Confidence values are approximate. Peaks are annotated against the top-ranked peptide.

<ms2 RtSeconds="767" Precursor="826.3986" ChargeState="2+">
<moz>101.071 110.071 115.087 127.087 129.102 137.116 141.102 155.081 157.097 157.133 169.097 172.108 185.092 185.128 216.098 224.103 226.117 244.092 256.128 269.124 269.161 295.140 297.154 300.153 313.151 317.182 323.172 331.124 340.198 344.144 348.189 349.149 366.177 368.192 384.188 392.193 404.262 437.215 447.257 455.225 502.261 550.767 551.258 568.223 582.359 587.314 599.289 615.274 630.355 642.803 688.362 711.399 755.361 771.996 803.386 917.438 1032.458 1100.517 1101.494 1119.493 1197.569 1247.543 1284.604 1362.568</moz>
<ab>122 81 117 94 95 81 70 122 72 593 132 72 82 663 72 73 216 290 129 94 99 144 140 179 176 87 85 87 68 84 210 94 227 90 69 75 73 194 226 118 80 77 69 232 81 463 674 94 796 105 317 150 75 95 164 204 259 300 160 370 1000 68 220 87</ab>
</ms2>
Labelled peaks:
y3 +RTK 404.26
y5 +PE 630.36
y9 1100.52
y9(2+) 550.77
y10 +P 1197.57
y10(2+) 599.29
y11 +S 1284.60
y11(2+) 642.80
y14(2+) +GPA 755.36
b4 297.15
b5 +A 368.19
b6 +S 455.23
b12 1119.49
y1-18 129.10
b6-18 437.22
b12-18 1101.49
a2 115.09
a3 172.11
a4 269.16
a5 340.20
internal-AGP 226.12
internal-PAS 256.13
internal-GPAS 313.15
internal-PPEED 568.22
Candidates:
#1 AAGPASPPEEDPERTK | 0.99
Molecular formula: C69H110N20O27 | Theoretical neutral mass: 1650.7849 Da | Intensity explained: 47% | Backbone bonds with an ion: 8 of 15 | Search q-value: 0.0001 | Observed mass: 1650.783 Da | Stretches of unproven order: G3-P4, P8-D11, R14-K16

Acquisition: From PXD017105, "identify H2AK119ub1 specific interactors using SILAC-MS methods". The sample analysed here came from Homo sapiens. Sample conditions: strain: HEK293T; material: nuclear extract pull-down; extract: mononucleosome pull-down, in-gel digest; bait: H2AK119ub1 mononucleosome and unmodified H2A mononucleosome mixed. Digestion was done with trypsin. The instrument in this experiment was Q Exactive; ions were fragmented by HCD.